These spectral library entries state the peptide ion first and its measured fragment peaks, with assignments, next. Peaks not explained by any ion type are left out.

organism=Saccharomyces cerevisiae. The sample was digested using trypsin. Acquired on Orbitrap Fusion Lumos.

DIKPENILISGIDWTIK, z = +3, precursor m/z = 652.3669
#1 129.102 ... 8 "y1-H2O"
#2 147.113 ... 4 "y1"
#3 201.123 ... 10 "a2"
#4 229.118 ... 4 "b2"
#5 341.145 ... 4 "internal-PEN"
#6 361.244 ... 8 "y3"
#7 405.721 ... 5 "b7²⁺"
#8 454.229 ... 8 "internal-PENI"
#9 462.263 ... 4 "b8²⁺"
#10 547.324 ... 12 "y4"
#11 567.313 ... 6 "internal-PENIL"
#12 582.325 ... 16 "b11-NH3²⁺"
#13 662.352 ... 15 "y5"
#14 680.327 ... 7 "b6-NH3"
#15 697.352 ... 47 "b6"
#16 775.439 ... 10 "y6"
#17 782.443 ... 5 "a7"
#18 793.410 ... 9 "b7-NH3"
#19 810.436 ... 79 "b7"
#20 832.457 ... 44 "y7"
#21 901.481 ... 6 "y8-H2O"
#22 906.494 ... 7 "b8-NH3"
#23 919.489 ... 100 "y8"
#24 923.520 ... 39 "b8"
#25 1014.566 ... 4 "y9-H2O"
#26 1032.573 ... 60 "y9"
#27 1145.657 ... 9 "y10"
Estimated confidence: 0.99